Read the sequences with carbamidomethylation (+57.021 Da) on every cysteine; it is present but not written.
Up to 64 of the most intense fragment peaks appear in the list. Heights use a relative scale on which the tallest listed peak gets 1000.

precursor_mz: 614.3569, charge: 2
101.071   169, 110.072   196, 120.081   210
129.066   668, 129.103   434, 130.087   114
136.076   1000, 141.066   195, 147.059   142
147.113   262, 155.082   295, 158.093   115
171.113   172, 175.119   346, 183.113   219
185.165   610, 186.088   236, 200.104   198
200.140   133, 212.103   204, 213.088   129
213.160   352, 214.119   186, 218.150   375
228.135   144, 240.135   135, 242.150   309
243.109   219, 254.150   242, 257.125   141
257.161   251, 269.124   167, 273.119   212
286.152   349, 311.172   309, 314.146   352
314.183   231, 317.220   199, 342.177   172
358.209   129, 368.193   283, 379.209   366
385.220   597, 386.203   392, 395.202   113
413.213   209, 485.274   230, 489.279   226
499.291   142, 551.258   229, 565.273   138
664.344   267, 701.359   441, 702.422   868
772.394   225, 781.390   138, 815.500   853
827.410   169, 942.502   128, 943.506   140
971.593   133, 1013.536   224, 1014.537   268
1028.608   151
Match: AGAGGVIGTNLVAK
P(correct): 0.99
Modifications: none
Error: +0.8 ppm
Intensity explained: 44%
Protein match: Exported protein (BB4843, A0A0H3LTI6)
Species: Bordetella bronchiseptica
Stretches of unproven order: A1-G2, G8-L11
Matched peaks:
a2: 101.071
b2: 129.066
y1-H2O: 129.103
y1-NH3: 130.087
y1: 147.113
GAG internal: 186.088
b3: 200.104
y2-H2O: 200.140
GGV internal: 214.119
y2: 218.150
GAGG internal: 243.109
b4: 257.125
GTN internal: 273.119
a5: 286.152
b5: 314.146
y3: 317.220
a6: 385.220
IGTN internal: 386.203
b6-H2O: 395.202
b6: 413.213
y7: 702.422
b10-NH3: 781.390
y8: 815.500
y10: 971.593
y11: 1028.608

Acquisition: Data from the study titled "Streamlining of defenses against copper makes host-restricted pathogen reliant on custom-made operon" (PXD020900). The sample is from Bordetella bronchiseptica. Sample conditions: material: cells; medium: Stainer-Scholte medium. The protease used was trypsin. For these measurements the instrument was Q Exactive.